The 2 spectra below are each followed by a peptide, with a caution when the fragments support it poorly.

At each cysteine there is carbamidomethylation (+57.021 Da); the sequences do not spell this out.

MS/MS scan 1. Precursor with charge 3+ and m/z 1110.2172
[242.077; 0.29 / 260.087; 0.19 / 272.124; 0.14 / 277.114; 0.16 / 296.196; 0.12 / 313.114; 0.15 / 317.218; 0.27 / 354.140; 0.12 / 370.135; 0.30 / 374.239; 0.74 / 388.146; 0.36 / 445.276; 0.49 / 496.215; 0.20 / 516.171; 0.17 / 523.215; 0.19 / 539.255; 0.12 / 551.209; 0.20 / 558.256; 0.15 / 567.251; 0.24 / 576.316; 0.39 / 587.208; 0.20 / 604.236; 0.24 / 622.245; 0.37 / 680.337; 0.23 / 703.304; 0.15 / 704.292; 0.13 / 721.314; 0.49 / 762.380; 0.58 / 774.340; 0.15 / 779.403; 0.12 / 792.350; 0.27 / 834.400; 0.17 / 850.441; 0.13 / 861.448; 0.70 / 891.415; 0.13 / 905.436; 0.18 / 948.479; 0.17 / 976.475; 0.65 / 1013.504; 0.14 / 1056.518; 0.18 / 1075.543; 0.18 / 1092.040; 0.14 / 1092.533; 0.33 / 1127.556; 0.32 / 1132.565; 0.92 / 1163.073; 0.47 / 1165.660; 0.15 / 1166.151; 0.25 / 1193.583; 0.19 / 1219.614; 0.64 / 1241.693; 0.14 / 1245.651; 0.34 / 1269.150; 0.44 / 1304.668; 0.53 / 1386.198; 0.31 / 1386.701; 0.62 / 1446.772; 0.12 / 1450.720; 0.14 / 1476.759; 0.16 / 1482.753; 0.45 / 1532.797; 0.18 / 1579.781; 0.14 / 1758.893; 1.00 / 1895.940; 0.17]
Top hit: AVN(deam)GSQYAVLAAASEHPESSLIGVDVGEMAGLGK
Estimated probability: 0.80
Other possibilities: AVNGSQ(deam)YAVLAAASEHPESSLIGVDVGEMAGLGK [0.15]
The fragments leave the site open.
Protein match: 4-hydroxy-tetrahydrodipicolinate reductase (dapB, B6ENC8) | Organism: Aliivibrio salmonicida
Peak identities, assuming the first: 1758.893 = y18, 1132.565 = y12, 374.239 = y4, 861.448 = y9, 976.475 = y10, 1219.614 = y25++, 1386.701 = y28++ 13C, 762.380 = y8, 721.314 = b7, 445.276 = y5, 1163.073 = y24++, 1269.150 = y26++, 576.316 = y6, 388.146 = internal N(deam)GSQ, 1245.651 = y13, 1092.533 = y22++ 13C, 1127.556 = b23++, 1386.198 = y28++, 242.077 = internal N(deam)GS-H2O, 792.350 = b8, 317.218 = y3, 260.087 = internal N(deam)GS, 1056.518 = y21++, 1075.543 = b11, 1532.797 = y16, 948.479 = y19++, 1895.940 = y19, 834.400 = b17++, 703.304 = b7-H2O, 558.256 = b6, 774.340 = b8-H2O, 1092.040 = y22++, 1579.781 = y32++, 272.124 = internal VN(deam)G, 704.292 = b7-NH3, 891.415 = b9, 354.140 = internal SEH

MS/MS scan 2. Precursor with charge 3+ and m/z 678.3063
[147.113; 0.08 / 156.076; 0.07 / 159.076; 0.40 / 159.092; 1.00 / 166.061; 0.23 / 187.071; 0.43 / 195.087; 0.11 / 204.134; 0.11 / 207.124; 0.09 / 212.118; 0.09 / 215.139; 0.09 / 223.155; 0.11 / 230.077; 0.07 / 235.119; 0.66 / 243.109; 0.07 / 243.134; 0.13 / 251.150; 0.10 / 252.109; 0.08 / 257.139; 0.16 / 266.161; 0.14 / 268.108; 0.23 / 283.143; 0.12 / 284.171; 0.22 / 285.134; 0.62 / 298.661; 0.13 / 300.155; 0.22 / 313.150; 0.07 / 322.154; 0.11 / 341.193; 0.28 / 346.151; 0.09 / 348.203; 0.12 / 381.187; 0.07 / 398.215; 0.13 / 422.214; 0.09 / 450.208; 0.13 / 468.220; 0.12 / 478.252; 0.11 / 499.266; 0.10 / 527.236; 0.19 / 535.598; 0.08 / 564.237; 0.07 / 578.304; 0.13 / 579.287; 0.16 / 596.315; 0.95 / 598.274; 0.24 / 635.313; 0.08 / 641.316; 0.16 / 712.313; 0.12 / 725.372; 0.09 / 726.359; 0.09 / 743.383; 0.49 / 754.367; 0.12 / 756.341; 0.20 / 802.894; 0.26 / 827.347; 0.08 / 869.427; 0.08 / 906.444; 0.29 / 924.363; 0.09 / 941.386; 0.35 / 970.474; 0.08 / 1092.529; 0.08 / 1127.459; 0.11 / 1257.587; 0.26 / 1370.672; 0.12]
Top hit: FHGNAANN(deam)NWYFPTNHK
Estimated probability: 0.65
Other possibilities: FHGNAANNN(deam)WYFPTNHK [0.25]; FHGNAAN(deam)NNWYFPTNHK [0.10]
The fragments leave the site open.
Protein match: Exported protein, putative phage protein (VSAL_I1922, B6EGM7) | Organism: Aliivibrio salmonicida
Peak identities, assuming the first: 159.092 = immonium W, 596.315 = y5, 285.134 = b2, 743.383 = y6, 941.386 = b9, 906.444 = y7, 598.274 = b6, 284.171 = y2, 527.236 = b5, 579.287 = y5-NH3, 257.139 = a2, 266.161 = y2-H2O, 578.304 = y5-H2O, 298.661 = y5++, 398.215 = y3, 450.208 = internal PTNH, 712.313 = b7, 1127.459 = b10, 195.087 = internal HG, 499.266 = y4, 924.363 = b9-NH3, 726.359 = y6-NH3, 725.372 = y6-H2O, 827.347 = b8, 147.113 = y1, 252.109 = internal NH, 1092.529 = y8, 243.109 = internal GNA, 381.187 = y3-NH3, 564.237 = b10++, 313.150 = internal PTN, 230.077 = internal NN(deam)

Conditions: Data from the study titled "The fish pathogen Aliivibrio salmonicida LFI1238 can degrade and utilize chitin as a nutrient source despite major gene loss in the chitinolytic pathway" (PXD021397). The sample was obtained from Aliivibrio salmonicida LFI1238. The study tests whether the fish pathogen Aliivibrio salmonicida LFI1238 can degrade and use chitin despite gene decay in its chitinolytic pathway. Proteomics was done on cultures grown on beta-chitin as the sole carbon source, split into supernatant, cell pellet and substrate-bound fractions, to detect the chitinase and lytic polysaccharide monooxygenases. Recorded for this sample: strain: LFI1238; medium: minimal medium with 1% beta-chitin as sole carbon source; time: mid-exponential phase. Proteins were proteolysed with trypsin. The instrument was Q Exactive, and the fragmentation method was HCD.